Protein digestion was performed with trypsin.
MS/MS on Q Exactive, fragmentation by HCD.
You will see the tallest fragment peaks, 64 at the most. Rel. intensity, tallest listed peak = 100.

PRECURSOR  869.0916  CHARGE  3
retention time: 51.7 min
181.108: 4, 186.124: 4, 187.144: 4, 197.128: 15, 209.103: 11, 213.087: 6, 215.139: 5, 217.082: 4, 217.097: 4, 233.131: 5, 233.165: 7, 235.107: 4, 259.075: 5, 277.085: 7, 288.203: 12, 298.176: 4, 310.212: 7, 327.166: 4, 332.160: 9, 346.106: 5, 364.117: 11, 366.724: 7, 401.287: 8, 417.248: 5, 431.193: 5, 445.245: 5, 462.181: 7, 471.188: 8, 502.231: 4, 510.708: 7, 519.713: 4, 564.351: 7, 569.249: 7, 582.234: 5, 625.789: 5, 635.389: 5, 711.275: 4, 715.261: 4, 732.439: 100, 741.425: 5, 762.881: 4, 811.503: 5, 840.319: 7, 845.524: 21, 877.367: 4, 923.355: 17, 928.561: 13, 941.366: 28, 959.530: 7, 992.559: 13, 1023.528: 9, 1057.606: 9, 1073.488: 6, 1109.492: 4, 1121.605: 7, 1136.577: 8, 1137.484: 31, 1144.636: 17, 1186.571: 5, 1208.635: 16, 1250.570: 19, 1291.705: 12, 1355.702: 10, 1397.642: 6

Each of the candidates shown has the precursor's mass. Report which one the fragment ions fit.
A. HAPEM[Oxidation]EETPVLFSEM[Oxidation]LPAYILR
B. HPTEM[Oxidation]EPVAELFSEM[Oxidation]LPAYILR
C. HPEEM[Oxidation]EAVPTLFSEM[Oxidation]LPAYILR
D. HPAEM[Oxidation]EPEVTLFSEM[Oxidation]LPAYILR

Option A. Matched ions (b and y): 23 for A, 16 for B, 17 for C and 18 for D.

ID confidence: secure
Assignments: 732.44 y6; 1137.48 b10; 941.37 b8; 845.52 y7; 1250.57 b11; 1144.64 y10-CH4SO; 923.36 b8-H2O; 1208.64 y10; 197.13 int. PV; 992.56 y8; 928.56 y8-CH4SO; 1291.71 y11-CH4SO; 288.20 y2; 364.12 int. SEM[Oxidation]; 209.10 b2; 1355.70 y11; 332.16 int. PAY; 1057.61 y9-CH4SO; 401.29 y3; 471.19 b8 2+; 462.18 b8-H2O 2+; 840.32 b7; 564.35 y4; 569.25 b10 2+; 277.09 int. EM[Oxidation]; 310.21 int. PVL; 1121.61 y9; 510.71 b9-H2O 2+; 366.72 y6 2+; 1397.64 b12; 1073.49 b10-CH4SO; 582.23 b5; 625.79 b11 2+; 259.08 int. EM[Oxidation]-H2O; 1186.57 b11-CH4SO; 346.11 int. SEM[Oxidation]-H2O; 635.39 y5; 445.25 int. LPAY; 877.37 b8-CH4SO; 181.11 a2; 711.28 b6; 217.10 int. FS-H2O; 235.11 int. FS; 1109.49 a10; 217.08 int. SE; 298.18 int. TPV; 519.71 b9 2+